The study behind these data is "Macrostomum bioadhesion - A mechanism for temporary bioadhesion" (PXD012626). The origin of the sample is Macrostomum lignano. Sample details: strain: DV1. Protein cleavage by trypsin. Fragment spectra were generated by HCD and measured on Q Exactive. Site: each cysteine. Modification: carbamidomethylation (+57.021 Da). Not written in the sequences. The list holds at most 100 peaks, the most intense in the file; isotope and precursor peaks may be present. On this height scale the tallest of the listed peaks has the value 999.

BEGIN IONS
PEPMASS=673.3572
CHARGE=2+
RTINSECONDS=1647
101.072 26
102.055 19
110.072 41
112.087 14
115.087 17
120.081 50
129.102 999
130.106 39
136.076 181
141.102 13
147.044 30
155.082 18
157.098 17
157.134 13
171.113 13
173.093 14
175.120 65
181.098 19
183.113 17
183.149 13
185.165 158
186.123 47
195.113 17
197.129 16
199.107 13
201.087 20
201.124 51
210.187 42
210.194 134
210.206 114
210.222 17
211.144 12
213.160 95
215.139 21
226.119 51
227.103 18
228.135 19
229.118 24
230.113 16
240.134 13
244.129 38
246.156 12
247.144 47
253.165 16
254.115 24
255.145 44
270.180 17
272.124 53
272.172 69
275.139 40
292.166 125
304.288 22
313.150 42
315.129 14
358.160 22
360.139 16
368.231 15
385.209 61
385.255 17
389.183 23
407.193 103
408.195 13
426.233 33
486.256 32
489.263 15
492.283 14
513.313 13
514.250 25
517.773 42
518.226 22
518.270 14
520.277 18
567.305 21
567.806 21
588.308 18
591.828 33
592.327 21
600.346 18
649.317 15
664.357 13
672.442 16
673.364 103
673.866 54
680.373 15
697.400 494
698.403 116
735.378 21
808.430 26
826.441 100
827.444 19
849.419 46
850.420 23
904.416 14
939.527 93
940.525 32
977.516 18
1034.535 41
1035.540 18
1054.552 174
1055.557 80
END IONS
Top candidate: YKDLEPSQLPR
Certainty: 0.99
PTMs: none | Intensity explained: 45% | Observed mass: 1344.700 Da
Assigned peaks:
101.072 immonium Q
102.055 immonium E
112.087 immonium R-17
136.076 immonium Y
175.120 y1
255.145 y2-17
272.172 y2
275.139 b2-17
292.166 b2
313.150 internal PSQ
358.160 internal DLE
368.231 y3-17
385.255 y3
389.183 b3-18
407.193 b3
408.195 b3 iso1
426.233 internal PSQL
486.256 internal KDLE
492.283 a4
513.313 y4
520.277 b4
591.828 y10^2
592.327 y10^2 iso1
600.346 y5
649.317 b5
664.357 p-18^2
673.364 p^2
673.866 p^2 iso1
680.373 y6-17
697.400 y6
698.403 y6 iso1
808.430 y7-18
826.441 y7
827.444 y7 iso1
939.527 y8
940.525 y8 iso1
1054.552 y9
1055.557 y9 iso1